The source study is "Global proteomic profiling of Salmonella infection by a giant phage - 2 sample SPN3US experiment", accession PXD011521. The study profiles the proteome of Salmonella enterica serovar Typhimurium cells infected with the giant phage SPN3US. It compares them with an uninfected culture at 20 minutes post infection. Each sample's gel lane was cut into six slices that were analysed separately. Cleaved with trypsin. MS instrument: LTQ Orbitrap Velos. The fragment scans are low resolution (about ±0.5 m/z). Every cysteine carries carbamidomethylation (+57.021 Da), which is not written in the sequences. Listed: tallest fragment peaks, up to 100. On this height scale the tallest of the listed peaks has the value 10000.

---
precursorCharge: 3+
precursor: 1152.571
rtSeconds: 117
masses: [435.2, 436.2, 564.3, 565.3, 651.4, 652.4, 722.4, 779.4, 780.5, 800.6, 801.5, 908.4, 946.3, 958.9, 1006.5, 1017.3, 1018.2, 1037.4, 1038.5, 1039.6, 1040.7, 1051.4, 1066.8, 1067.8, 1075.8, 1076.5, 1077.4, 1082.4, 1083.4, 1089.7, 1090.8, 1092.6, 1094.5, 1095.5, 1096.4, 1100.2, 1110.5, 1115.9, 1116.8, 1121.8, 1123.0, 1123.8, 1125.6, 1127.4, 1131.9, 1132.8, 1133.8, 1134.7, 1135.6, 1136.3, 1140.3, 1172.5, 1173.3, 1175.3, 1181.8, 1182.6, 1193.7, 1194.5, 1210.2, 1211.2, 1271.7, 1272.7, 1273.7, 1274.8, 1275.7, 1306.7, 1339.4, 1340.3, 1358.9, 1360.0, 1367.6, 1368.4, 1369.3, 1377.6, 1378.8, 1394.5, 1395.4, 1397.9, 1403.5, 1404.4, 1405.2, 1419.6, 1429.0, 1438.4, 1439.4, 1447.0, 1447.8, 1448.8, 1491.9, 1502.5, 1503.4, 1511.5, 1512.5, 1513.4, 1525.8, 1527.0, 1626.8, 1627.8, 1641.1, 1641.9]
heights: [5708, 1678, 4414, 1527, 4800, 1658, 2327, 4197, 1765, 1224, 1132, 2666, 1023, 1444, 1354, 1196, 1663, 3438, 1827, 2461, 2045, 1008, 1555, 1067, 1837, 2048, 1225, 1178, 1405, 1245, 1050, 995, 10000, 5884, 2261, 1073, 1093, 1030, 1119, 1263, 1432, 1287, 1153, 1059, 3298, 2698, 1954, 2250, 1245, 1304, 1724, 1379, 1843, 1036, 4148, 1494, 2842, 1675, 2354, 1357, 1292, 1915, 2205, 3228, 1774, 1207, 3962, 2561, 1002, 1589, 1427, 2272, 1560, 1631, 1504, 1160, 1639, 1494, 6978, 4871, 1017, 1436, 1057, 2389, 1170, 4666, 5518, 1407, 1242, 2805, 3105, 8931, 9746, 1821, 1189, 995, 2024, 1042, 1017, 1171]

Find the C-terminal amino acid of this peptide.
Arginine (R).

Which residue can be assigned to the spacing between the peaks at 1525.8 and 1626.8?
That is a gap of 101.0, so it matches threonine (T) (residue mass 101.0).

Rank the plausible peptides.
DIHVLVSELSM[Oxidation]VDATPELLALVGEEGASEPYR 0.99

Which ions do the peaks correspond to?
* 435.2 = y3
* 564.3 = y4
* 651.4 = y5
* 722.4 = y6
* 779.4 = y7
* 908.4 = y8
* 1037.4 = y9
* 1094.5 = y10
* 1193.7 = y11
* 1306.7 = y12
* 1377.6 = y13
* 1006.5 = b9
* 1525.8 = b14
* 1626.8 = b15
* 1075.8 = b20++
* 1131.9 = b21++
* 1181.8 = b22++
* 1210.2 = b23++
* 1274.8 = b24++
* 1339.4 = b25++
* 1367.6 = b26++
* 1403.5 = b27++
* 1447.0 = b28++
* 1511.5 = b29++
* 436.2 = y3 M+1
* 565.3 = y4 M+1
* 652.4 = y5 M+1
* 780.5 = y7 M+1
* 1038.5 = y9 M+1
* 1095.5 = y10 M+1
* 1194.5 = y11 M+1
* 1527.0 = b14 M+1
* 1627.8 = b15 M+1

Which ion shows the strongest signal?
What appears at m/z 1094.5 is y10, namely the last 10 residues (GEEGASEPYR), charge 1+.

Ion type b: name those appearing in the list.
b9, b14, b15, b20, b21, b22, b23, b24, b25, b26, b27, b28 and b29.

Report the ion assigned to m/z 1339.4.
The ion b25++ accounts for m/z 1339.4: the first 25 residues (DIHVLVSELSMVDATPELLALVGEE), charge 2+.